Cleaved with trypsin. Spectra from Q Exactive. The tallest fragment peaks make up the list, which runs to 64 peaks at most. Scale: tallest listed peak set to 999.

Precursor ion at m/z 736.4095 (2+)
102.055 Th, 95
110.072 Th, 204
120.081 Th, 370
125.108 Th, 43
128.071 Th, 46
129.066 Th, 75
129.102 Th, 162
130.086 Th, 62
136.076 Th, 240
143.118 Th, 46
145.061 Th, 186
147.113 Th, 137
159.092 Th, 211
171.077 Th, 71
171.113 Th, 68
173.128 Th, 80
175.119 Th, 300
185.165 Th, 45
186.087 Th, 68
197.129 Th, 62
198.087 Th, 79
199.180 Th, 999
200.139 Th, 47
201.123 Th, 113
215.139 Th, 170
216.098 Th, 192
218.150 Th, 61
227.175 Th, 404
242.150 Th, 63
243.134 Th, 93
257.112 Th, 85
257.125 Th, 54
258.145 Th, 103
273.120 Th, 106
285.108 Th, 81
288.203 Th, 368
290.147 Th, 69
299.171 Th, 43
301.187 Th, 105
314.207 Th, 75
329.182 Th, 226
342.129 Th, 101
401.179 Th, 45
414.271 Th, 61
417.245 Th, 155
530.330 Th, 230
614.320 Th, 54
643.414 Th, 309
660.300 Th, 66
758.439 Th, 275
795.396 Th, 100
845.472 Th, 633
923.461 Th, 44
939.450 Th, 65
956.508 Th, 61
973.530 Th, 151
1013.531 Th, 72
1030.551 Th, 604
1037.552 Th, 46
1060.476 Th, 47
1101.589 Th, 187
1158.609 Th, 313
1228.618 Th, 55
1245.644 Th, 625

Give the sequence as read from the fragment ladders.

In neutral form, the 2+ precursor at m/z 736.4095 has a mass of 1470.804 Da.

Reading the y ions from the C-terminus, with water plus a proton (19.018) as the start:
y1 175.119: +156.101 = R
y2 288.203: +113.084 = L/I
y3 417.245: +129.042 = E
y4 530.330: +113.085 = L/I
y5 643.414: +113.084 = L/I
y6 758.439: +115.025 = D
y7 845.472: +87.033 = S
y8 973.530: +128.058 = Q
y9 1030.551: +57.021 = G
y10 1101.589: +71.038 = A
y11 1158.609: +57.020 = G
y12 1245.644: +87.035 = S
Subtracting the last y ion from MH+: 226.17 = a gap consistent with L/I + L/I

The b ions, taken from the N-terminus, build up from a proton (1.007):
b2 227.175: +226.168 = a gap consistent with L/I + L/I
b3 314.207: +87.032 = S

These steps get as far as <226.168>SGAGQSDLLELR, leaving the gaps open. Any L could be I.

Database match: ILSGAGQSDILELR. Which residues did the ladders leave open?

Gap 226.168 -> IL (226.168)
The peptide's calculated mass is 1470.804 Da.

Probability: 0.99
Fragment annotation: 102.06 = immonium E | 129.07 = int GA | 145.06 = int SG | 173.13 = int LS-CO | 175.12 = y1 | 186.09 = int GQ | 198.09 = int QS-H2O | 199.18 = a2 | 201.12 = int LS | 215.14 = int LE-CO | 216.10 = int QS | 227.18 = b2 | 243.13 = int LE | 257.13 = int AGQ | 258.15 = int LSG | 273.12 = int GQS | 288.20 = y2 | 314.21 = b3 | 329.18 = int LSGA | 417.25 = y3 | 530.33 = y4 | 614.32 = y12-H2O++ | 643.41 = y5 | 758.44 = y6 | 845.47 = y7 | 956.51 = y8-NH3 | 973.53 = y8 | 1013.53 = y9-NH3 | 1030.55 = y9 | 1037.55 = b11-H2O | 1101.59 = y10 | 1158.61 = y11 | 1228.62 = y12-NH3 | 1245.64 = y12